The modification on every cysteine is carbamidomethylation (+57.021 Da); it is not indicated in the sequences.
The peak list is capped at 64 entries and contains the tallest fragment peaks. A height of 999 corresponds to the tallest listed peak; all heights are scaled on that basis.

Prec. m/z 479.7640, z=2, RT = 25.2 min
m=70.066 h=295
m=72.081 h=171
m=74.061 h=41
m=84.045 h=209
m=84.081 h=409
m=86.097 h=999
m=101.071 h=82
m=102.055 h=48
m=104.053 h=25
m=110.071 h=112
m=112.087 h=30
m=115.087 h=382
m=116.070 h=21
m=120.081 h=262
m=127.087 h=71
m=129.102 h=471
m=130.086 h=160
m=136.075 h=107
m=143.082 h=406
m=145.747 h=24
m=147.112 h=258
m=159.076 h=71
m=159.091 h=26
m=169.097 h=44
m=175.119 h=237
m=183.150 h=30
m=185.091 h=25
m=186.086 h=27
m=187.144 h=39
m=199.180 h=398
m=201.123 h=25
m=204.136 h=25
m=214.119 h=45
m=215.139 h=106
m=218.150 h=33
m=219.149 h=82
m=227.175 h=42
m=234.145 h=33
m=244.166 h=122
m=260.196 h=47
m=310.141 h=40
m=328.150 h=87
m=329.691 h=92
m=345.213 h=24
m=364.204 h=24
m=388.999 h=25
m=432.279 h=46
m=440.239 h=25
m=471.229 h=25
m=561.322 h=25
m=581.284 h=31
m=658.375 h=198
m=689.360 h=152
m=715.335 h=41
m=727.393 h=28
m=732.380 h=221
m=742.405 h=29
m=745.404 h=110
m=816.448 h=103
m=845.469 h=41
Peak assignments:
- 147.112: y1 +K
- 218.150: y2 +A
- 432.279: y4 +TL
- 561.322: y5 +E
- 658.375: y6 +P
- 329.691: y6++
- 745.404: y7 +S
- 816.448: y8 +A
- 143.082: b2 +AA
- 214.119: b3 +A
- 129.102: y1-H2O
- 130.086: y1-NH3
- 201.123: y2-NH3
- 727.393: y7-H2O
- 364.204: y7-H2O++
- 115.087: a2
- 159.076: internal-AS
- 185.091: internal-SP
- 187.144: internal-TL-CO
- 215.139: internal-TL
- 310.141: internal-PET-H2O
- 328.150: internal-PET
- 70.066: P immonium
- 74.061: T immonium
- 84.045: E-H2O immonium
- 84.081: K-NH3 immonium
- 86.097: L/I immonium
- 102.055: E immonium
Best candidate: AAASPETLAK, 0.99
Modified residues: none | Chemical formula: C41H71N11O15 | Calculated mass: 957.5131 Da | Intensity explained: 64% | Observed mass: 957.513 Da | Order taken from the database: T7-L8

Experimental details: The specimen is from Dreissena polymorpha. The digest was prepared with trypsin. The experiment used Q Exactive as its mass spectrometer.